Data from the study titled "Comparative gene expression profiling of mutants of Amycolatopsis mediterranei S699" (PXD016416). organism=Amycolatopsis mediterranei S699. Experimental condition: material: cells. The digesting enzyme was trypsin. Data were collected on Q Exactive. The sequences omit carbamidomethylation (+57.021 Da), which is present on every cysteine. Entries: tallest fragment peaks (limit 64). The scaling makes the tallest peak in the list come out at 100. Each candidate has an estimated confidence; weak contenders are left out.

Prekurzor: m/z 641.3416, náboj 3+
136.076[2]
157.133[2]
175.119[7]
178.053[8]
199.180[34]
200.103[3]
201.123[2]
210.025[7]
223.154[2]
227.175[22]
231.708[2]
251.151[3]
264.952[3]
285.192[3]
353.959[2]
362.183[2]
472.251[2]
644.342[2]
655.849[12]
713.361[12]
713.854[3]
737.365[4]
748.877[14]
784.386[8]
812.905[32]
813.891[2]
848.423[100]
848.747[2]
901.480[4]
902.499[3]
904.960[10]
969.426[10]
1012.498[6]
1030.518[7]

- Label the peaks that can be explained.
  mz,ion
175.119,y1
472.251,y4
644.342,y6
1012.498,y10
655.849,y13++
713.361,y14++
748.877,y15++
784.386,y16++
812.905,y17++
848.423,y18++
904.960,y19++
227.175,b2
199.180,a2
200.103,AGA internal

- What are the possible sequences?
  1) ILAGAADAARPAAEATPAER (confidence 99%)

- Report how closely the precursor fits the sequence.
  m/z (calc) = 641.3412; error = +0.6 ppm.

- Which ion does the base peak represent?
  m/z 848.423 is assigned as y18++, that is, the last 18 residues (AGAADAARPAAEATPAER), charge 2+.

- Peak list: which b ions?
  b2.